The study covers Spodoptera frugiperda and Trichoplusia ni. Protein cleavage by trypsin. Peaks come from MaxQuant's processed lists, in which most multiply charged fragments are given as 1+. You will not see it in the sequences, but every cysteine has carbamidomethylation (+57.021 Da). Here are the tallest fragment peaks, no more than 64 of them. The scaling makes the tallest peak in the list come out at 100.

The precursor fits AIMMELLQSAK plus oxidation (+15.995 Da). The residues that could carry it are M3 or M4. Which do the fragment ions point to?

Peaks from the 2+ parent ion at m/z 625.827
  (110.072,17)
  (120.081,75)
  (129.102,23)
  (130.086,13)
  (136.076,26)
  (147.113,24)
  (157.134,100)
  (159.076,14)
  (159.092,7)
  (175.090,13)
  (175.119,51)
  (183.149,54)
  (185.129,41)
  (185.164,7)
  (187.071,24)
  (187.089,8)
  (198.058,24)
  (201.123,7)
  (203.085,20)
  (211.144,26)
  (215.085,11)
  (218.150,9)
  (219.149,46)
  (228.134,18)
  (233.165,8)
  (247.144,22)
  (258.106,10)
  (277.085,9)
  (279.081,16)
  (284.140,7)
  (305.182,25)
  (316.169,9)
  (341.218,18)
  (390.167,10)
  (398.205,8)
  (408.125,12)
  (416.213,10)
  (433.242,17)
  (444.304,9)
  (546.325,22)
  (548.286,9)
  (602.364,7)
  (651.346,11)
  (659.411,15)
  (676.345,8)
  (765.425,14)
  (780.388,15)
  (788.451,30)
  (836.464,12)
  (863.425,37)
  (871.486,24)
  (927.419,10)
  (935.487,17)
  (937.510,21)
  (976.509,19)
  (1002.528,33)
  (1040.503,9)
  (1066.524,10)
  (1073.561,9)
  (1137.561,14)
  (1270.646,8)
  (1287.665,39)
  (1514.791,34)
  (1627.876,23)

The modification is on M4: AIMM(ox)ELLQSAK. There is a fit between b3 at 316.169 and y8 at 935.487 and M4, and none between b3 at 316.169 and y8 at 935.487 and M3.

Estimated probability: 99%
Peaks accounted for: 129.102 (y1-H2O), 130.086 (y1-NH3), 147.113 (y1), 157.134 (a2), 185.129 (b2), 201.123 (y2-NH3), 218.150 (y2), 305.182 (y3), 316.169 (b3), 390.167 (int M(ox)EL), 408.125 (int MM(ox)E), 416.213 (y4-NH3), 433.242 (y4), 546.325 (y5), 659.411 (y6), 788.451 (y7), 871.486 (y8-CH4SO), 935.487 (y8), 1002.528 (y9-CH4SO), 1066.524 (y9)